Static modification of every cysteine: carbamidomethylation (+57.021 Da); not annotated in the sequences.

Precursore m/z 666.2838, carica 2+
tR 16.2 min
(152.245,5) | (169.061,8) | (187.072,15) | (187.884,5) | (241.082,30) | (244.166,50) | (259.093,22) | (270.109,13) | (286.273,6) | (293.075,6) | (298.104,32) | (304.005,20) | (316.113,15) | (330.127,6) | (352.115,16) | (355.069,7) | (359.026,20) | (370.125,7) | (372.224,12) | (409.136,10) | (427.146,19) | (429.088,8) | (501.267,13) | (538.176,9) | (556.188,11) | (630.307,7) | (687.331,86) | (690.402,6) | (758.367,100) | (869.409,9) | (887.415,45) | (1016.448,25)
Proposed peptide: EGEEEAGEEQPK
Assignment confidence: very strong, 99%
Modified residues: none
Molecular formula: C53H82N14O26
Precursor mass error: +0.4 ppm
Bonds covered: 9 of 11
Protein match: Synaptotagmin Va (syt5a, A0A8M1NEH4)
Location: 108-119
Protein's organism: Danio rerio
Measured neutral mass: 1330.553 Da
Stretches of unproven order: E1-G2, P11-K12
Fragment annotation: 169.061: b2-H2O; 187.072: b2; 241.082: internal EE-H2O; 244.166: y2; 259.093: internal EE; 298.104: b3-H2O; 316.113: b3; 330.127: internal EEA; 372.224: y3; 427.146: b4-H2O; 501.267: y4; 556.188: b5-H2O; 630.307: y5; 687.331: y6; 758.367: y7; 887.415: y8; 1016.448: y9

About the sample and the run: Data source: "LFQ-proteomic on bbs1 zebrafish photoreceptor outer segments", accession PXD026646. Organism: Danio rerio. The sample: material: photoreceptor outer segments (retina); genotype: wild type sibling; time: adult, 5 months; extract: sucrose gradient enriched outer segments. Protease used: trypsin. Which instrument and fragmentation? Q Exactive HF and HCD.